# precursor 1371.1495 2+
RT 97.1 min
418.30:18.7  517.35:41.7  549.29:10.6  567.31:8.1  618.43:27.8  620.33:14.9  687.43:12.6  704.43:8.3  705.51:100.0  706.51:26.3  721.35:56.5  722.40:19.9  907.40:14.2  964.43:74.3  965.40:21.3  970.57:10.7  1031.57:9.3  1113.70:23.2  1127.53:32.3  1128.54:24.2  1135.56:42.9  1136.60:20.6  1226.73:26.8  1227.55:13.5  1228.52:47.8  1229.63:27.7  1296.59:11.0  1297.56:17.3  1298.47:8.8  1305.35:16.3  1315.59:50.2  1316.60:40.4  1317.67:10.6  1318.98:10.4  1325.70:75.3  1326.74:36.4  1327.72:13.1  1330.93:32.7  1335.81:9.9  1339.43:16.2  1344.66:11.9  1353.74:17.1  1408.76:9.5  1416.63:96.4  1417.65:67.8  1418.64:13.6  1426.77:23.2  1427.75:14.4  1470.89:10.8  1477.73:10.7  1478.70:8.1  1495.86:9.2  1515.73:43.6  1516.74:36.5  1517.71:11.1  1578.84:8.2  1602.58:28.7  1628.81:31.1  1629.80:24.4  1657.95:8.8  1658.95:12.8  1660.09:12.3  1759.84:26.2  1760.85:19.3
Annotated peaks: 549.29 [y4], 620.33 [y5 +A], 721.35 [y6 +T], 907.40 [y7 +W], 964.43 [y8 +G], 1127.53 [y9 +Y], 1228.52 [y10 +T], 1315.59 [y11 +S], 1416.63 [y12 +T], 1515.73 [y13 +V], 1628.81 [y14 +I], 970.57 [y16++ +C[Trioxidation]C[Carbamidomethyl]], 418.30 [b1 +[TMTpro]-L], 517.35 [b2 +V], 618.43 [b3 +T], 705.51 [b4 +S], 1226.73 [b8], 1325.70 [b9 +V], 1426.77 [b10 +T], 1297.56 [y11-H2O], 687.43 [b4-H2O], 1408.76 [b10-H2O], 1495.86 [b11-H2O], 1759.84 [b13-H2O], 706.51 [b4 isotope], 722.40 [y6 isotope], 965.40 [y8 isotope], 1128.54 [y9 isotope], 1227.55 [b8 isotope], 1229.63 [y10 isotope], 1298.47 [y11-H2O isotope], 1316.60 [y11 isotope], 1326.74 [b9 isotope], 1417.65 [y12 isotope], 1427.75 [b10 isotope], 1516.74 [y13 isotope], 1629.80 [y14 isotope], 1760.85 [b13-H2O isotope]
Candidates, best first:
#1 [TMTpro]-LVTSPC[Trioxidation]C[Carbamidomethyl]IVTSTYGWTANMER	highly likely
Modifications: a TMTpro tag on the N-terminus, trioxidation on C6 and carbamidomethylation on C7
Molecular formula: C110[13C]7H186N28[15N]2O39S3
Monoisotopic mass: 2740.2831 Da
Precursor mass error: +0.5 ppm
Share of listed intensity explained: 76%
Backbone bonds with an ion: 16 of 20
Organism: Homo sapiens
Measured neutral mass: 2740.284 Da
Stretches of unproven order: C6-C7, N18-R21

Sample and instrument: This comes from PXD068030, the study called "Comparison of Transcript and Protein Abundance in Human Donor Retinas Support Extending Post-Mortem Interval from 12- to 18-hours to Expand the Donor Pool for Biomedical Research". The sample is from Homo sapiens. Retina punches were lysed in SDS/TEAB by bead beating and sonication, then S-Trap trypsin digested and TMTpro 16-plex labelled. The mixture was split into 20 online high-pH fractions, then run on low-pH 140-min RP LC on an Orbitrap Eclipse with SPS-MS3. Experimental condition: material: retina (macular punch inferior to fovea); mixed in multiplex: post-mortem interval 12 h and 18 h, 7 donors; fraction: high pH fraction 29% acetonitrile. Peptides were produced with trypsin as the protease. Note that the data were acquired on Orbitrap Eclipse with CID fragmentation. Expect fragment mass errors of up to 0.5 m/z.